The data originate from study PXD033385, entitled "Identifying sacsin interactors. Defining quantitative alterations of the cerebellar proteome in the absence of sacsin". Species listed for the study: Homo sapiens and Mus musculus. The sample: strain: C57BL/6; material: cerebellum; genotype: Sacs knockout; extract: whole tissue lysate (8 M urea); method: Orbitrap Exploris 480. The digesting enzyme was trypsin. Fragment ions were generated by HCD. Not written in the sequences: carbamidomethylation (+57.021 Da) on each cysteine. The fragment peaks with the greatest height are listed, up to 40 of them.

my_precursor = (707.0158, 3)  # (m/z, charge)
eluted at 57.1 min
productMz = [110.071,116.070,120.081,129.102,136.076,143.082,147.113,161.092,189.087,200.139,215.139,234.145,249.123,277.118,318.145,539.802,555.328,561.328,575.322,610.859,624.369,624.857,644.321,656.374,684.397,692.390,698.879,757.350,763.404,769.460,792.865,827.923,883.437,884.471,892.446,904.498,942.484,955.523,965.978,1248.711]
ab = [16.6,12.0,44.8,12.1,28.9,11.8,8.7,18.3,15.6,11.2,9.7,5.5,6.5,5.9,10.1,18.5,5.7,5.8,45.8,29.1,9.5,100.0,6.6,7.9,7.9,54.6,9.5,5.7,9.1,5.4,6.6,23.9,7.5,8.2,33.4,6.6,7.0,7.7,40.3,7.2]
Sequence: STFEEEGREVADITHALSK
Assignment confidence: firm, 99%
Mods: none
Molecular formula: C90H143N25O34
Calculated mass: 2118.0229 Da
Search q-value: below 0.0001
Protein's organism: Mus musculus
Order not fixed by the main ion series: S1-T2, G7-V10, A11-D12, H15-L17
Fragment annotation: 110.071 = immonium H | 120.081 = immonium F | 129.102 = y1-H2O | 147.113 = y1 | 161.092 = a2 | 189.087 = b2 | 215.139 = IT internal | 234.145 = y2 | 249.123 = TF internal | 277.118 = FE internal | 318.145 = b3-H2O | 555.328 = y5 | 644.321 = y17^3 | 656.374 = y6 | 698.879 = y13^2 | 763.404 = y14^2 | 769.460 = y7 | 827.923 = y15^2 | 883.437 = y16-H2O^2 | 892.446 = y16^2 | 955.523 = y9 | 965.978 = y17^2